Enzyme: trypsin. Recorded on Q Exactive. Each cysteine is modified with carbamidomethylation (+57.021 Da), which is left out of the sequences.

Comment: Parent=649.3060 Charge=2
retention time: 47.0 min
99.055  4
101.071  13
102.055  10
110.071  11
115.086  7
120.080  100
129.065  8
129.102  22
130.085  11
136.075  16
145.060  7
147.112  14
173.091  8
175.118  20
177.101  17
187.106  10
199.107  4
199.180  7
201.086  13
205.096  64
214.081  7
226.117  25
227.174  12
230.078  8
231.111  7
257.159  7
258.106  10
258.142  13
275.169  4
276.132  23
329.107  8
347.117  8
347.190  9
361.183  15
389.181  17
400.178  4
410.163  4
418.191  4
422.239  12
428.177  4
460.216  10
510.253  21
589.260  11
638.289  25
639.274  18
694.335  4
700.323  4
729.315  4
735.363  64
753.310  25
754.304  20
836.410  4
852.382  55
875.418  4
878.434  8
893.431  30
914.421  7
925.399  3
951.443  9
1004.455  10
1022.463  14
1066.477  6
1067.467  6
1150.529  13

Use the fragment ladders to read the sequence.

Precursor: m/z 649.3060; charge: 2+; neutral mass: 1296.597 Da.

y series from the C-terminal end, starting value H2O + H+ (19.018):
y1 147.112: +128.094 = K
y3 347.190: +200.078 = perhaps A + E (order unknown)
y4 510.253: +163.063 = Y
y6 735.363: +225.110 = perhaps P + Q (order unknown)
y7 836.410: +101.047 = T
y8 893.431: +57.021 = G
y ion 1150.529: +257.098 = perhaps A + W, or C(+57.02) + P, or E + Q (order unknown)
Whole peptide (MH+) minus the last y ion: 147.08 = F

b ions in order from the N-terminus, measured from a proton (1.007):
b2 205.096: +204.089 = perhaps F + G (order unknown)
b3 276.132: +71.036 = A

Joining the ladders at b 205.096 and y 1150.529: 57.01 = G
Joining the ladders at b 276.132 and y 893.431: 129.05 = E

Sequence with mass gaps: FGAEGT<225.110>Y<200.078>K.

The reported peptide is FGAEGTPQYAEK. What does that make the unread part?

PQ accounts for the 225.110 gap (calc. 225.111).
AE accounts for the 200.078 gap (calc. 200.080).
Calculated mass 1296.599 Da; observed 1296.597 Da.

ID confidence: 0.99
Matched peaks:
120.080 F immonium
205.096 b2
735.363 y6
893.431 y8
226.117 int. PQ
276.132 b3
129.102 y1-H2O
510.253 y4
177.101 a2
389.181 int. PQY
136.075 Y immonium
147.112 y1
1150.529 y11
101.071 Q immonium
258.142 y2-H2O
201.086 int. AE
589.260 int. PQYAE
130.085 y1-NH3
460.216 int. PQYA
102.055 E immonium
258.106 int. GAE
347.190 y3
173.091 int. AE-CO
129.065 int. GA
199.107 int. TP
875.418 y8-H2O
836.410 y7